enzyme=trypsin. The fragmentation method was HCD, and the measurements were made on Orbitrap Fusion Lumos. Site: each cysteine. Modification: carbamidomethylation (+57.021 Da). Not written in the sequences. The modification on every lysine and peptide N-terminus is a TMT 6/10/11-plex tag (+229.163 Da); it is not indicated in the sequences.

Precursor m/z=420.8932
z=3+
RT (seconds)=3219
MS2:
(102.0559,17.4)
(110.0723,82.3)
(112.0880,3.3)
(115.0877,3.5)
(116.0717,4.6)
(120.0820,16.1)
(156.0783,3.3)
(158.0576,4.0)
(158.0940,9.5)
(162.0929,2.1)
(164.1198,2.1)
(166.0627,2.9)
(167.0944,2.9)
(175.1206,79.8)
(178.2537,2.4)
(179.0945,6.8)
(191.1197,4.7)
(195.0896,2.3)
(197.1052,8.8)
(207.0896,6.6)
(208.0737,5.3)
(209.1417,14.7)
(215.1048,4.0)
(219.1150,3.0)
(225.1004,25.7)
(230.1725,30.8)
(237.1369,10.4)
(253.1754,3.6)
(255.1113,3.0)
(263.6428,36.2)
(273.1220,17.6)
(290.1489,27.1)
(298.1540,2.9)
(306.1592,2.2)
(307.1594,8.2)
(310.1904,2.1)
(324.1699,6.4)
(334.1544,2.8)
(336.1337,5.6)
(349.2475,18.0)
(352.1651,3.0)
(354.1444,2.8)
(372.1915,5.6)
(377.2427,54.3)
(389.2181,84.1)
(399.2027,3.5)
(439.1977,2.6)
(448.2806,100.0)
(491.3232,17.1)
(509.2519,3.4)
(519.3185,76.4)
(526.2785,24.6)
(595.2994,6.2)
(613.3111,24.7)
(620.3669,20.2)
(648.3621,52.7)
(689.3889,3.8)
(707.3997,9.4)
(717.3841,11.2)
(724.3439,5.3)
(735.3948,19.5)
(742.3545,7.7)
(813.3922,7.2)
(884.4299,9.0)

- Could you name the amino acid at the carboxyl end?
  It is arginine (R).

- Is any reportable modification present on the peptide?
  No, none.

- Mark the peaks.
  102.0559 (Imm-E) | 110.0723 (Imm-H) | 112.0880 (Imm-R-NH3) | 120.0820 (Imm-F) | 158.0940 (y1-NH3) | 175.1206 (y1) | 197.1052 (int SH-CO) | 207.0896 (int SH-H2O) | 209.1417 (int HV-CO) | 215.1048 (int VD) | 225.1004 (int SH) | 230.1725 (tag ion) | 237.1369 (int HV) | 263.6428 (y4++) | 273.1220 (y2-NH3) | 290.1489 (y2) | 298.1540 (y5-H2O++) | 306.1592 (int SHV-H2O) | 307.1594 (y5++) | 324.1699 (int SHV) | 336.1337 (int ESH-H2O) | 349.2475 (a1) | 352.1651 (int HVD) | 354.1444 (int ESH) | 372.1915 (y3-NH3) | 377.2427 (b1) | 389.2181 (y3) | 439.1977 (int SHVD) | 448.2806 (b2) | 491.3232 (a3) | 509.2519 (y4-NH3) | 519.3185 (b3) | 526.2785 (y4) | 595.2994 (y5-H2O) | 613.3111 (y5) | 620.3669 (a4) | 648.3621 (b4) | 707.3997 (a5) | 717.3841 (b5-H2O) | 724.3439 (y6-H2O) | 735.3948 (b5) | 742.3545 (y6) | 813.3922 (y7) | 884.4299 (y8)

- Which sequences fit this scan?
  FAAESHVDR, probability 0.99